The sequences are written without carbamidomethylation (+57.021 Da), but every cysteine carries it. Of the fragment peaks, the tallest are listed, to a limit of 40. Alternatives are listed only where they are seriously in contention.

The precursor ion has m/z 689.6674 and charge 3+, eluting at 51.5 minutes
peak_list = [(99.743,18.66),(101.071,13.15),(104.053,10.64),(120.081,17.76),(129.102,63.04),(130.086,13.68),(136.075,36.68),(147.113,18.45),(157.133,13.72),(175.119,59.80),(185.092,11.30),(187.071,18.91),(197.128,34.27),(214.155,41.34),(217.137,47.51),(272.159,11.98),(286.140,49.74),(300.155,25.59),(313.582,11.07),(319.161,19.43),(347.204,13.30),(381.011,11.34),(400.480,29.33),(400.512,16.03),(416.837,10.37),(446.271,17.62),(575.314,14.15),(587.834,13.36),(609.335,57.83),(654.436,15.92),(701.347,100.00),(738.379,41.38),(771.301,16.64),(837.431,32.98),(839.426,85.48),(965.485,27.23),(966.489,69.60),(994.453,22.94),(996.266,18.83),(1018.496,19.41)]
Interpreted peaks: y1 175.119 | y3 347.204 | y4 446.271 | y5 609.335 | y6 738.379 | y7 839.426 | b3 300.155 | a2 157.133 | a3 272.159 | Imm-Q 101.071 | Imm-Y 136.075
Matches:
#1 IADPESEQSGTLTEYVATR (90%)
Modified residues: none
Chemical formula: C87H139N23O35
Matched intensity: 32%
Cleavages seen: 7 of 18
Observed mass: 2065.980 Da
Order not shown by the fragments: I1-D3, P4-L12, A17-T18

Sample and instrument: Organism: Schistosoma mansoni. Experimental condition: material: esophageal fragment of adult worm; time: adult, 45 days after mouse infection. The protein sample was treated with trypsin for digestion. Measurements were performed with Q Exactive HF as the instrument.